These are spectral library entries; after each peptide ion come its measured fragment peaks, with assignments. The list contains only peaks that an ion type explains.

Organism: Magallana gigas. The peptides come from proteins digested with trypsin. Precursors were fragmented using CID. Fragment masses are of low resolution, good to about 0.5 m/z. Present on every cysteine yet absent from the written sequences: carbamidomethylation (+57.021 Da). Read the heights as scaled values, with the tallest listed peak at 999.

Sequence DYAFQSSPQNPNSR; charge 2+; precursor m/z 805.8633
473.25 540 y4
474.30 171 y4 13C
587.25 207 y5
631.39 384 y11 2+
781.32 246 b7-H2O
796.48 999 p-H2O 2+
812.45 301 y7
899.44 352 y8
986.38 483 y9
987.45 243 y9 13C
1114.44 216 y10
1138.44 252 b10
Assignment confidence: 99%

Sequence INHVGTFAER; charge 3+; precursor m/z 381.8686
304.21 98 y2
375.40 601 y3
376.02 999 p-H2O 3+
506.89 166 y9-H2O 2+
515.87 150 y9 2+
521.43 36 b5
522.22 93 y4
622.32 65 b6
Assignment confidence: 99%